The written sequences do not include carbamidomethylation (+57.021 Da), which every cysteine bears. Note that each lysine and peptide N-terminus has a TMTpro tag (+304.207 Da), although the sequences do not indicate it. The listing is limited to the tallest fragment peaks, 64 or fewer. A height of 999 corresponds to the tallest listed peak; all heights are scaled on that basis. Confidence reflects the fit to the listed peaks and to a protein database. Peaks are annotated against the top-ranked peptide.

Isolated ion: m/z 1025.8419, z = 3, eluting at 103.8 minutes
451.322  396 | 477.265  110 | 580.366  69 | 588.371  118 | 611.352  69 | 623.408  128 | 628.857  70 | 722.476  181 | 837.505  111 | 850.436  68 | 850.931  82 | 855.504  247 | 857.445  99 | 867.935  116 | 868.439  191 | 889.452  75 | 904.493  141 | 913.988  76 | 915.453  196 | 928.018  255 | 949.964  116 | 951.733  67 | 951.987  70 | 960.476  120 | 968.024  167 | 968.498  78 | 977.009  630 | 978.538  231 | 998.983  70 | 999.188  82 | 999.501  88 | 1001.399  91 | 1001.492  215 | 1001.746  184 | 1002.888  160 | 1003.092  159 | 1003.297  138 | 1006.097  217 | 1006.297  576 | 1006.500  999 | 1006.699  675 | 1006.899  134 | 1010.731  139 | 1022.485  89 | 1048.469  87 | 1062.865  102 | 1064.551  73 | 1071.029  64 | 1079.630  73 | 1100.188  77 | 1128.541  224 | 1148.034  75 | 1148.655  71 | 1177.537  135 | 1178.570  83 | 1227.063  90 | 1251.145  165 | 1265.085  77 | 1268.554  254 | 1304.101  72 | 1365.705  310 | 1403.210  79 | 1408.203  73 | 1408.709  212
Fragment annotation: {"451.322": "y1", "477.265": "b2", "623.408": "y3", "722.476": "y4", "837.505": "y5", "850.436": "b5", "850.931": "b10^2+", "855.504": "y10-98^2+", "889.452": "b6-18", "904.493": "y10^2+", "915.453": "b11^2+", "949.964": "b12-98^2+", "978.538": "y12-98^2+", "1006.500": "b13-98^2+", "1022.485": "b7", "1071.029": "b14-98^2+", "1079.630": "y7", "1128.541": "b15-98^2+", "1148.655": "y8-98", "1177.537": "b15^2+", "1227.063": "b16^2+", "1251.145": "y17-98^2+", "1268.554": "b9", "1304.101": "b18-18^2+"}
ID: GDMELGDMDKES(ph)LEDVTAK
Estimated probability: 99%
Competing matches: none
Theoretical neutral mass: 3074.5011 Da
Precursor error: +0.9 ppm
Share of listed intensity explained: 40%
Backbone bonds with an ion: 11 of 18
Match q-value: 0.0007
Protein: Circumsporozoite protein (PF3D7_0220000, O96275)
Species: Plasmodium falciparum
Precursor neutral mass: 3074.504 Da

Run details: The sample was obtained from Plasmodium falciparum 3D7. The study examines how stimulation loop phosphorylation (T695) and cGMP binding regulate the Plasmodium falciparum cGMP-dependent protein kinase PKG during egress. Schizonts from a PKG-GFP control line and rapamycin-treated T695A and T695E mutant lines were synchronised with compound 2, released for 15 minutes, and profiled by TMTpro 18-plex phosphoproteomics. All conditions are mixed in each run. Digest: trypsin. Instrument = Orbitrap Eclipse; fragmentation = CID.